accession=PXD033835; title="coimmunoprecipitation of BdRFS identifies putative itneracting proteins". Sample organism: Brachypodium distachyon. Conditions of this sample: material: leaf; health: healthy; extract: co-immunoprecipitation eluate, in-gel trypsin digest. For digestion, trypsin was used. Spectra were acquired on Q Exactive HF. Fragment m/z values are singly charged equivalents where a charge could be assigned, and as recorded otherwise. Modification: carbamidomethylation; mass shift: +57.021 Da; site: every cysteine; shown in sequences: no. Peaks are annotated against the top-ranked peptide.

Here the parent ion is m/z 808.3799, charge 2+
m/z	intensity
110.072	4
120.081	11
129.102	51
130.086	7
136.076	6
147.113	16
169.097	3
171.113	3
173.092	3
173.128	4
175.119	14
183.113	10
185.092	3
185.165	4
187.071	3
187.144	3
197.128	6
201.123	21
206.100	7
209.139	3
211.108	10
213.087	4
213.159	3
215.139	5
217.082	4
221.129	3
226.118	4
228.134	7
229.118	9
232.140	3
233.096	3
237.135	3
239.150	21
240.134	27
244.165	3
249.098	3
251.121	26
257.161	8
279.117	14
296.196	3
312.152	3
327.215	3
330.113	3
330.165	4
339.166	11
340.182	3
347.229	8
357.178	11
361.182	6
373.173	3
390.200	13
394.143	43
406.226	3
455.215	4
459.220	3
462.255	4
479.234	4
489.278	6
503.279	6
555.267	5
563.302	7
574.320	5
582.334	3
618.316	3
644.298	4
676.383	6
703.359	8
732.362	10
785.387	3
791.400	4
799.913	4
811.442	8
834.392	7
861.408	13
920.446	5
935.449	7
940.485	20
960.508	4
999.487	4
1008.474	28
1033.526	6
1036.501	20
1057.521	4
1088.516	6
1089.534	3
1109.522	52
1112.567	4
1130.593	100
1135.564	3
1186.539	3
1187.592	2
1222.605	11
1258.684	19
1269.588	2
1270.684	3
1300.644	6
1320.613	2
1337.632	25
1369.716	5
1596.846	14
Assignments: 175.119 -> y1+ +R; 361.182 -> y3+ +GE; 489.278 -> y4+ +K; 618.316 -> y5+ +E; 732.362 -> y6+ +N; 861.408 -> y7+ +E; 1008.474 -> y8+ +F; 1109.522 -> y9+ +T; 555.267 -> y9++; 1222.605 -> y10+ +I; 1337.632 -> y11+ +D; 279.117 -> b2+ +MF; 394.143 -> b3+ +D; 1320.613 -> y11-NH3+; 251.121 -> a2+; 330.165 -> DIT internal; 120.081 -> imm(F)
Candidate: MFDITFENEKGER
Confidence: highly likely
Mods: none | Formula: C70H106N18O24S | Calculated monoisotopic mass: 1614.7348 Da | Precursor error: +6.5 ppm | Protein's organism: Brachypodium distachyon | Observed mass: 1614.745 Da